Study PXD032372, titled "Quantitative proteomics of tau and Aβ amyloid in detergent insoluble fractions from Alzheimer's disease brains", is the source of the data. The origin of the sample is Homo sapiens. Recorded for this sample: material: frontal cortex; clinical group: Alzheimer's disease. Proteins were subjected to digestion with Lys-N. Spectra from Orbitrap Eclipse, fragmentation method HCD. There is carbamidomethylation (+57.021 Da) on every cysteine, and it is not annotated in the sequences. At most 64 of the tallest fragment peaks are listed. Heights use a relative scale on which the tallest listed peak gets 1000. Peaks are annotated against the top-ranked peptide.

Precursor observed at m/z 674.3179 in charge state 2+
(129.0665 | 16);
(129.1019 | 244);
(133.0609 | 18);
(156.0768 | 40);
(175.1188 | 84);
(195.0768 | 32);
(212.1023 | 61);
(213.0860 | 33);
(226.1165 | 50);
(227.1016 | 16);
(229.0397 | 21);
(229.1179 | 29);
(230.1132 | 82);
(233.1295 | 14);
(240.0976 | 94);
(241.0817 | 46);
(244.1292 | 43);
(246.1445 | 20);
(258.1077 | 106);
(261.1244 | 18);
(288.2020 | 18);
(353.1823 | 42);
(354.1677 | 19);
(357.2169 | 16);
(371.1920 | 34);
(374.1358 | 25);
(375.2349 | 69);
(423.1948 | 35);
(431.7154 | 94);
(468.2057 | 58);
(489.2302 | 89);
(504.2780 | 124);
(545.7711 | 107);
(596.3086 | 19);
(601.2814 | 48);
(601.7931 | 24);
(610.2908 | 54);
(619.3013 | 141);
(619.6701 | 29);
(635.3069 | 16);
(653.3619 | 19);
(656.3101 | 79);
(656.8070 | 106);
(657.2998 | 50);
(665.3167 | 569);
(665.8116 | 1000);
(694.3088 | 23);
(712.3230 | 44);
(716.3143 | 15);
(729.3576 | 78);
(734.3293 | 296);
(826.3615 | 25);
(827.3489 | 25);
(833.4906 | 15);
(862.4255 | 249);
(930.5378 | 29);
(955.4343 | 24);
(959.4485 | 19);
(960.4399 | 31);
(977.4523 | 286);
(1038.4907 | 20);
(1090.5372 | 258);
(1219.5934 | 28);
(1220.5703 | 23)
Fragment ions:
| m/z | ion |
|---|---|
| 175.1188 | y1+ +R |
| 288.2020 | y2+ +L |
| 375.2349 | y3+ +S |
| 504.2780 | y4+ +E |
| 619.3013 | y5+ +D |
| 734.3293 | y6+ +D |
| 862.4255 | y7+ +K |
| 431.7154 | y7++ |
| 977.4523 | y8+ +D |
| 489.2302 | y8++ |
| 1090.5372 | y9+ +L |
| 545.7711 | y9++ |
| 610.2908 | y10++ +E |
| 258.1077 | b2+ +QE |
| 371.1920 | b3+ +L |
| 716.3143 | y6-H2O+ |
| 959.4485 | y8-H2O+ |
| 601.2814 | y10-H2O++ |
| 240.0976 | b2-H2O+ |
| 241.0817 | b2-NH3+ |
| 353.1823 | b3-H2O+ |
| 354.1677 | b3-NH3+ |
| 468.2057 | b4-H2O+ |
| 596.3086 | b5-H2O+ |
| 826.3615 | b7-H2O+ |
| 230.1132 | a2+ |
| 665.3167 | precursor-H2O++ |
| 665.8116 | precursor-NH3++ |
| 229.1179 | internal LD |
| 244.1292 | internal DK |
Putative IDs:
  QELDKDDESLR: 0.90
PTMs: none
Chemical formula: C54H90N16O24
Calculated mass: 1346.6314 Da
Precursor mass error: -7.5 ppm
Matched intensity: 76%
Bonds covered: 10 of 10
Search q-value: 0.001
Source protein: Rho GDP-dissociation inhibitor 1 (ARHGDIA, P52565)
Position in protein: 39-49
Taxon: Homo sapiens
Cleavage: one end was not made by the enzyme